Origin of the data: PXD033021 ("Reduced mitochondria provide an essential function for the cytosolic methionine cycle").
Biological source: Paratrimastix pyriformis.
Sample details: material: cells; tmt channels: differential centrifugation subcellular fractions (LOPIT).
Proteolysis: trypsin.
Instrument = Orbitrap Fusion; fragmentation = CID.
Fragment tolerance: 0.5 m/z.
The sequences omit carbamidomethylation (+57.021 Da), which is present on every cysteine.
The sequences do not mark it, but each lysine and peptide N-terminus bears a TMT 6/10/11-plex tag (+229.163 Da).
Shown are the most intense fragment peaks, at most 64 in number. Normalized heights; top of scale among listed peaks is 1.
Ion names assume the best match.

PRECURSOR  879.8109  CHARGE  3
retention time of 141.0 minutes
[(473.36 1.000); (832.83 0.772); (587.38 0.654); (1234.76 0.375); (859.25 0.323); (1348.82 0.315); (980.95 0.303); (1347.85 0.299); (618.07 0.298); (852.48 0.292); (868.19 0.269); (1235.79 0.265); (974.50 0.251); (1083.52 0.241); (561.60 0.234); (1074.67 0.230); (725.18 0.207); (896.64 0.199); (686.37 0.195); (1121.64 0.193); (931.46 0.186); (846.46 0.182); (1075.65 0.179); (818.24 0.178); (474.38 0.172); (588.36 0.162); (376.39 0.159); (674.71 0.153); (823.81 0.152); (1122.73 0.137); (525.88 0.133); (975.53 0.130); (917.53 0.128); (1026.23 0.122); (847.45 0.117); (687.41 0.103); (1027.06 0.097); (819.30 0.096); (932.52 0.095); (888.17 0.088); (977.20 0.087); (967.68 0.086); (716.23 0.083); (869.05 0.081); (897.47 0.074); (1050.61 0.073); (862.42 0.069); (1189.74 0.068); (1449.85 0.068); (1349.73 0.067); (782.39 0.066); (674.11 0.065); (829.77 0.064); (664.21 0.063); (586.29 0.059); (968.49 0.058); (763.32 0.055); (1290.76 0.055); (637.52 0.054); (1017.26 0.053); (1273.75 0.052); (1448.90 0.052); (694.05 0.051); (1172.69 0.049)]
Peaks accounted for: y1 +K at 376.39; y2 +P at 473.36; y3 +N at 587.38; y4 +V at 686.37; y5 +C at 846.46; y6 +A at 917.53; y7 +G at 974.50; y8 +T at 1075.65; y9 +N at 1189.74; y10 +T at 1290.76; b8 at 1050.61; b8^2 at 525.88; b9 +A at 1121.64; b10 +I at 1234.76; b10^2 at 618.07; b11 +I at 1347.85; b11^2 at 674.71; b12 +T at 1448.90; b12^2 at 725.18; b14^2 +NT at 832.83; b16^2 +GA at 896.64; b18^2 +CV at 1026.23; b19^2 +N at 1083.52; y9-NH3 at 1172.69; y10-NH3 at 1273.75; b17-H2O^2 at 967.68; b18-H2O^2 at 1017.26; y2 iso1 at 474.38; y3 iso1 at 588.36; y4 iso1 at 687.41; y5 iso1 at 847.45; y7 iso1 at 975.53; b9 iso1 at 1122.73; b10 iso1 at 1235.79; b11 iso1 at 1348.82
Rank 1: FGMVVTDAAIITNTGACVNPK (0.99)
Calculated monoisotopic mass: 2636.4072 Da | Precursor mass error: +1.4 ppm | Explained intensity: 68% | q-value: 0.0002 | Neutral mass: 2636.411 Da